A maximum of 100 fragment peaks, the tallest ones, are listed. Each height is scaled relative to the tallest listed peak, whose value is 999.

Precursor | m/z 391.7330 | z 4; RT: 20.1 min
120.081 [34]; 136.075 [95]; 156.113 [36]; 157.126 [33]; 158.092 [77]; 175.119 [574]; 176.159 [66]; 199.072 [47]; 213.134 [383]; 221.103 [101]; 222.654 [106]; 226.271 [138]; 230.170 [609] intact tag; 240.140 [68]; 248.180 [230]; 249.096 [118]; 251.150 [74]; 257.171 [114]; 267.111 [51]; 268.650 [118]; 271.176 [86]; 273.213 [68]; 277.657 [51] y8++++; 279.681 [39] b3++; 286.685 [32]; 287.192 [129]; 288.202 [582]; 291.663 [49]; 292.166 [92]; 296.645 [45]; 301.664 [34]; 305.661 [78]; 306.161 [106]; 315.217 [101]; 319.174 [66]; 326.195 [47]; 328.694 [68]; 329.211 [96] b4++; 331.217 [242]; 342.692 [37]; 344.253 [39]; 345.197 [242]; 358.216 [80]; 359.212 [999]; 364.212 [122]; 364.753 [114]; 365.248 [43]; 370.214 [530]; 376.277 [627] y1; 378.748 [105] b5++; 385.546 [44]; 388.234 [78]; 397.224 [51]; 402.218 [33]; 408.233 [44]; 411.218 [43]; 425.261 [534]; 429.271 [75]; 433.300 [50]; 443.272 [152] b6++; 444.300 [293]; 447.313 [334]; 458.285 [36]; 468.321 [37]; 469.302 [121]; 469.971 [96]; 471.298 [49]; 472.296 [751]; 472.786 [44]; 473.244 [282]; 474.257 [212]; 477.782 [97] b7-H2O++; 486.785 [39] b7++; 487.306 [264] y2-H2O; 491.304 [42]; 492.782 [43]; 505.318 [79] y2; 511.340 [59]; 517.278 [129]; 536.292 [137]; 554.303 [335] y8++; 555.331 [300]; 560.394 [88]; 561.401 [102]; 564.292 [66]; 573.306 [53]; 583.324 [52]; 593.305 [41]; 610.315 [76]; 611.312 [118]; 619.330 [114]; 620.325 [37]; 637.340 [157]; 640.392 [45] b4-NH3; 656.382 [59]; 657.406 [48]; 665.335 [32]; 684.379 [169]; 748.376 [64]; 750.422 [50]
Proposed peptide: [TMT6plex]-RATVVESSEK[TMT6plex] - highly likely
PTMs: a TMT 6/10/11-plex tag on the N-terminus and a TMT 6/10/11-plex tag on K10
Theoretical neutral mass: 1562.9034 Da
Intensity explained: 18%
Backbone bonds with an ion: 8 of 9
Organism: Homo sapiens
Neutral mass: 1562.903 Da
Stretches of unproven order: R1-A2

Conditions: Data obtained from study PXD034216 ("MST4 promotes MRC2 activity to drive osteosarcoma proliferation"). The biological material was derived from Homo sapiens. Conditions of this sample: strain: SaOS-2; material: osteosarcoma cells; tmt mix: MST4 overexpression and empty vector control, three replicates each. The enzyme used for digestion was trypsin. MS/MS on Orbitrap Fusion, fragmentation by HCD.